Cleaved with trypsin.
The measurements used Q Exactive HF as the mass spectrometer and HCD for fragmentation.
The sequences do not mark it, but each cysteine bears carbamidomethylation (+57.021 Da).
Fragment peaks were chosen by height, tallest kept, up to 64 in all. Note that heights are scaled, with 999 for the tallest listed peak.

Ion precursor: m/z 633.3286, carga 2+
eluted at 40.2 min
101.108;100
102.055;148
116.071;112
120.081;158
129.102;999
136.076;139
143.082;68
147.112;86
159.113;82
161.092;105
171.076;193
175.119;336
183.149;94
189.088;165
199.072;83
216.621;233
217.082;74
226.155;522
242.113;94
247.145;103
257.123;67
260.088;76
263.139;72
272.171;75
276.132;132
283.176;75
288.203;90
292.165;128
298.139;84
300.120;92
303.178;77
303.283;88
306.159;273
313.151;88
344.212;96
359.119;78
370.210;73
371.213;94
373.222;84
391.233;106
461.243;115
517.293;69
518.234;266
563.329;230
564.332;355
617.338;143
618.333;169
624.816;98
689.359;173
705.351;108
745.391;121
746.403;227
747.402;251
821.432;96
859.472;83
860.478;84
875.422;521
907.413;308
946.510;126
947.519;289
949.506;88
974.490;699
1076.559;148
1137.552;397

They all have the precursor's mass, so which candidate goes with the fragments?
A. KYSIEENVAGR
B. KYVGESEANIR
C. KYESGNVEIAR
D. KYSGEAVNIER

Choose B, KYVGESEANIR. b and y ion matches: 5 for A, 8 for B, 5 for C and 4 for D.

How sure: high
Interpreted peaks:
175.119 → y1
288.203 → y2
689.359 → y6
875.422 → y8
974.490 → y9
1137.552 → y10
292.165 → b2
391.233 → b3
373.222 → b3-H2O
101.108 → a1
624.816 → p-NH3^2
102.055 → immonium E
136.076 → immonium Y